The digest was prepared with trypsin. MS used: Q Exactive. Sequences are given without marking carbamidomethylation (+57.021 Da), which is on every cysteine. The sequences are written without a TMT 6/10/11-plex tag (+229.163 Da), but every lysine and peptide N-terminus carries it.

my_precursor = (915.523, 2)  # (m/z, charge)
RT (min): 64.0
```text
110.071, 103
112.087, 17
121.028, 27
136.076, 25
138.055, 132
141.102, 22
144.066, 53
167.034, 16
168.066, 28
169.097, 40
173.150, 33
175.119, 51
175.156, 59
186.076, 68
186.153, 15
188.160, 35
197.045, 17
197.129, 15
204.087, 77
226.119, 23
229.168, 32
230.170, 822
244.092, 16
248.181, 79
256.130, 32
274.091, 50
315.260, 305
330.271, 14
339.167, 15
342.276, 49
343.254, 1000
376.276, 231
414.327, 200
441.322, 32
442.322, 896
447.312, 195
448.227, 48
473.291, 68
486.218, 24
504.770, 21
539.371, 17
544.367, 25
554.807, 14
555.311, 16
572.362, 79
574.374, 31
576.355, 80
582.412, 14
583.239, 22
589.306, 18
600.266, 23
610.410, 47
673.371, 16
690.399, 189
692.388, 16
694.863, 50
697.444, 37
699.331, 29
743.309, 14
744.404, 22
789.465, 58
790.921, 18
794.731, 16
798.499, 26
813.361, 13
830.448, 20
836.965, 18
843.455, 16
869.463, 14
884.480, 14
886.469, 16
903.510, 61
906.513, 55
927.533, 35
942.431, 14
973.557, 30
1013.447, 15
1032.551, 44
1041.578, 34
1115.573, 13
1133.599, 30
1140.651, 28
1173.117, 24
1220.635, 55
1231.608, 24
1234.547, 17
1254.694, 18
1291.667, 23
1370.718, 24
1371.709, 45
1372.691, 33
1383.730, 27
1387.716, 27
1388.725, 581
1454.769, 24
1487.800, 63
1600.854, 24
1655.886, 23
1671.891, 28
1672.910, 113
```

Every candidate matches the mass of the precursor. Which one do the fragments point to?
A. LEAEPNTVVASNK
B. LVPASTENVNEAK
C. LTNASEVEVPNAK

Chosen: B (LVPASTENVNEAK).

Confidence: 99%
Annotated peaks: y(1) (376.276); y(2) (447.312); y(3) (576.355); y(4) (690.399); y(5) (789.465); y(6) (903.510); y(7) (1032.551); y(8) (1133.599); y(9) (1220.635); y(10) (1291.667); y(11) (1388.725); y(11)^2+ (694.863); y(12) (1487.800); y(12)^2+ (744.404); b(1) (343.254); b(2) (442.322); b(3) (539.371); b(4) (610.410); b(5) (697.444); b(6) (798.499); b(7) (927.533); b(8) (1041.578); b(9) (1140.651); b(10) (1254.694); b(11) (1383.730); b(12) (1454.769); y(4)-NH3 (673.371); y(11)-H2O (1370.718); y(11)-NH3 (1371.709); a(1) (315.260); a(2) (414.327); p-H2O^2+ (906.513); internal PA-CO (141.102); internal PA (169.097); internal VP (197.129); internal EN (244.092); internal PAS (256.130); internal PASTE (486.218); internal PASTEN (600.266); intact tag (230.170)